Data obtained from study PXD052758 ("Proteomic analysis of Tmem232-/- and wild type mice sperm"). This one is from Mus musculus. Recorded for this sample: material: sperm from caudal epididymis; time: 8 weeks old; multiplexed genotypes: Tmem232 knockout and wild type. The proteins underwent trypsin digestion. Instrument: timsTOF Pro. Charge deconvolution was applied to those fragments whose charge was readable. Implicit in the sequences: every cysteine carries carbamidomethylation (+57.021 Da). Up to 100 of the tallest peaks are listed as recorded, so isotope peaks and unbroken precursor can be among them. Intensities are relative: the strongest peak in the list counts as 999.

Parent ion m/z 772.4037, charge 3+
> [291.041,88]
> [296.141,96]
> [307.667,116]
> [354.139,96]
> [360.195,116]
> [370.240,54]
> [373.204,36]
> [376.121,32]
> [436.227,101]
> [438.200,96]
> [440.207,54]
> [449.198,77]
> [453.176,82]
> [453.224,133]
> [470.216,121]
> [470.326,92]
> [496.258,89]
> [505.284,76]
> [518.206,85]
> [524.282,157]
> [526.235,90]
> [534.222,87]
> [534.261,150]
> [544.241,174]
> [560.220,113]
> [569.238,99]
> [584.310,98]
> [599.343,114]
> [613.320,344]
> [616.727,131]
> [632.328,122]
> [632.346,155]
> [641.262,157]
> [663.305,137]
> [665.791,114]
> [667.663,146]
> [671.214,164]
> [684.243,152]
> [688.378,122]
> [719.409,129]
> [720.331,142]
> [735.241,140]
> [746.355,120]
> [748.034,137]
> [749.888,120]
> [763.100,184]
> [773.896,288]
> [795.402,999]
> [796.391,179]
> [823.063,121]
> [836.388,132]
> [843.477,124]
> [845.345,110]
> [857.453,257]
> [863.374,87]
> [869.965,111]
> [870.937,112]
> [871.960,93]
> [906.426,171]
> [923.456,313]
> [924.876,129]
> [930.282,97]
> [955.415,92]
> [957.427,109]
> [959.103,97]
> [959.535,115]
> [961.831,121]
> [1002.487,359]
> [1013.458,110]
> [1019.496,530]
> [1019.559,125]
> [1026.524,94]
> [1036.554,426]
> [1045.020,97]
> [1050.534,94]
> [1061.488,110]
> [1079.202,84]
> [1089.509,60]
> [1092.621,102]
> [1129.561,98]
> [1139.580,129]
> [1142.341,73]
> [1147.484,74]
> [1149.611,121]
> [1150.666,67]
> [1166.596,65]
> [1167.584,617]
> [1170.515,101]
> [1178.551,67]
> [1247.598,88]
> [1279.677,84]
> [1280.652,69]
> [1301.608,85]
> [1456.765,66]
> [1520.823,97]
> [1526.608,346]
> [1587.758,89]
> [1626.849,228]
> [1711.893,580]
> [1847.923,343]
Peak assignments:
y5-H2O²⁺	307.667
b3	370.240
y7-H2O²⁺	453.224
b5	599.343
y5	632.328
b11-NH3²⁺	688.378
y6	795.402
y7-NH3	906.426
y7	923.456
b8-NH3	1002.487
b8	1019.496
y8	1036.554
y9	1149.611
b9	1166.596
b10	1279.677
b12	1520.823
Match: KLQQTQEYFIIQYQESLR, 0.90
Mods: none | Error: -2.8 ppm | Intensity explained: 26% | Bond coverage: 8 of 17 | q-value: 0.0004 | Neutral mass: 2314.189 Da | Stretches of unproven order: K1-Q3, Q4-T5, Q6-Y8, Q14-R18